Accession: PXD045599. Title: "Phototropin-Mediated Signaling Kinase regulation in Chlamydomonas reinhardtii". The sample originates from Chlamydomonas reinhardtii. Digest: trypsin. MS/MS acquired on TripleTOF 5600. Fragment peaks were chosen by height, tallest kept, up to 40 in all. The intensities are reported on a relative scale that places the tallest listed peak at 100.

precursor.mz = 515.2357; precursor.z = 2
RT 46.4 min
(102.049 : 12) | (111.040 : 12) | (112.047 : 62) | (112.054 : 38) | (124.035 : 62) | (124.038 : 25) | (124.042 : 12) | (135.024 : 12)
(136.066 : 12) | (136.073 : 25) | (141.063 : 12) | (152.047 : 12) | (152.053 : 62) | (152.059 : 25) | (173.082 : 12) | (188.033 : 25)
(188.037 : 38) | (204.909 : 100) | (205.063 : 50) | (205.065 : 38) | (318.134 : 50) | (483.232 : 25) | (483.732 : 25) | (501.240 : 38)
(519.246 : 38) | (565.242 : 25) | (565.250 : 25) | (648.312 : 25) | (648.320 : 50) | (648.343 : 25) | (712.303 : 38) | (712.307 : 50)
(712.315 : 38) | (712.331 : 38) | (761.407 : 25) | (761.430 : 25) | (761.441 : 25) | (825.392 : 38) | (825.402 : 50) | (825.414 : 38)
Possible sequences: {"GM[+15.9949]IFNEM[+15.9949]R": "90%"}
Calculated mass: 1028.4419 Da
Intensity explained: 21%
Cleavages seen: 3 of 7
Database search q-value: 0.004
Order taken from the database: G1-M2, N5-R8
Interpreted peaks:
(102.049 : 12) "?" | (111.040 : 12) "?" | (112.047 : 62) "?" | (112.054 : 38) "?" | (124.035 : 62) "?" | (124.038 : 25) "?" | (124.042 : 12) "?" | (135.024 : 12) "?"
(136.066 : 12) "?" | (136.073 : 25) "?" | (141.063 : 12) "?" | (152.047 : 12) "?" | (152.053 : 62) "?" | (152.059 : 25) "?" | (173.082 : 12) "?" | (188.033 : 25) "?"
(188.037 : 38) "?" | (204.909 : 100) "?" | (205.063 : 50) "b2" | (205.065 : 38) "?" | (318.134 : 50) "?" | (483.232 : 25) "prec-CH4SO++" | (483.732 : 25) "prec-CH4SO++ M+1" | (501.240 : 38) "y4-CH4SO"
(519.246 : 38) "?" | (565.242 : 25) "y4" | (565.250 : 25) "?" | (648.312 : 25) "y5-CH4SO" | (648.320 : 50) "?" | (648.343 : 25) "?" | (712.303 : 38) "?" | (712.307 : 50) "y5"
(712.315 : 38) "?" | (712.331 : 38) "?" | (761.407 : 25) "?" | (761.430 : 25) "?" | (761.441 : 25) "?" | (825.392 : 38) "y6" | (825.402 : 50) "?" | (825.414 : 38) "?"